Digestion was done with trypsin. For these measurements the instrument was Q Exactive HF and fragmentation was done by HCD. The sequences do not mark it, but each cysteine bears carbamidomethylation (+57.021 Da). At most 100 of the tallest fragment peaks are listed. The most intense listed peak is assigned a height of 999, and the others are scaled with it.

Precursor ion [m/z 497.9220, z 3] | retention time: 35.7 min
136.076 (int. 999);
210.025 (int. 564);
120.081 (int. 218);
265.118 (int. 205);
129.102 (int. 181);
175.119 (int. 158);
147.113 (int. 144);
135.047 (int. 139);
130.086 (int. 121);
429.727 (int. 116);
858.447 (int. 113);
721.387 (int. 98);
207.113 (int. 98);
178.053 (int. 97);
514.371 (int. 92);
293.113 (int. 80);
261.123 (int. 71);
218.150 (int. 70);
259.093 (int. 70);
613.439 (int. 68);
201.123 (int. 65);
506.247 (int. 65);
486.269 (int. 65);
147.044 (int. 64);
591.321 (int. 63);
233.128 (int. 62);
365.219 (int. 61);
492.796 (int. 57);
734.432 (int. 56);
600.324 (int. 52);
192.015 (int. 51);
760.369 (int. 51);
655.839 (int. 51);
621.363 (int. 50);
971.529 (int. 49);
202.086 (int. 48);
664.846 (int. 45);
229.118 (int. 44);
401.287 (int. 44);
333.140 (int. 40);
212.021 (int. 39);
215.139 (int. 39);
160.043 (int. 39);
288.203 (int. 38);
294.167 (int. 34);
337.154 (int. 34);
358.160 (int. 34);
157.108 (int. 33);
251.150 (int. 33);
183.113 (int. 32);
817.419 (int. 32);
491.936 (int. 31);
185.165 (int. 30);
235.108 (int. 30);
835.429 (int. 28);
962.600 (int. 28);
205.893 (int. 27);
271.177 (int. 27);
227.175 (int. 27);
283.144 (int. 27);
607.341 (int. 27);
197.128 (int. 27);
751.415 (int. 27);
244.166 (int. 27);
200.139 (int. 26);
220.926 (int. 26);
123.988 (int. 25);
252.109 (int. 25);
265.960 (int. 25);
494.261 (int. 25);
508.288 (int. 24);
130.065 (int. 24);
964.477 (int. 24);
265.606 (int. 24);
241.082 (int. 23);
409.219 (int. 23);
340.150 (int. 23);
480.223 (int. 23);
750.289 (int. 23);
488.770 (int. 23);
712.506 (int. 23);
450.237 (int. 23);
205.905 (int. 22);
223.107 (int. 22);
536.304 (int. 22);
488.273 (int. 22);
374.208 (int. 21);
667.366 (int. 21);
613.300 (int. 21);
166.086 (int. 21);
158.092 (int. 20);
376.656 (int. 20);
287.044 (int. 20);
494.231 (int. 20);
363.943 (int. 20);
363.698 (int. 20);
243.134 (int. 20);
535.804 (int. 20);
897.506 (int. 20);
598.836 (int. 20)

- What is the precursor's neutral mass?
  Subtract 1.00728 from the m/z and multiply the result by 3: 1490.744 Da.

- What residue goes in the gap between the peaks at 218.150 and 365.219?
  Delta = 147.069; match: phenylalanine (F) (residue mass 147.068).

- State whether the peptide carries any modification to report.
  Negative.

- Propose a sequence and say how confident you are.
  YEEVLHNLEFAK - 0.99

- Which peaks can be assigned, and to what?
  immonium F (120.081) | y1-H2O (129.102) | y1-NH3 (130.086) | immonium Y (136.076) | y1 (147.113) | y3^2 (183.113) | y2-H2O (200.139) | y2-NH3 (201.123) | int. LE-CO (215.139) | y2 (218.150) | int. EV (229.118) | int. EE-H2O (241.082) | int. LE (243.134) | int. LH (251.150) | int. HN (252.109) | int. EE (259.093) | a2 (265.118) | b2 (293.113) | int. EEV-H2O (340.150) | int. EEV (358.160) | y3 (365.219) | y7^2 (429.727) | y8^2 (486.269) | y4 (494.261) | y9^2 (535.804) | y9^2 13C (536.304) | y10-H2O^2 (591.321) | y10^2 (600.324) | y5 (607.341) | y11-H2O^2 (655.839) | y11^2 (664.846) | y6 (721.387) | y7 (858.447) | y8 (971.529)

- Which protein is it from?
  Caprin-2 (CAPRIN2, Q6IMN6), residues 167 to 178.

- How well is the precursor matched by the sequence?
  The theoretical value, m/z 497.9208, yields a relative error of +2.4 ppm.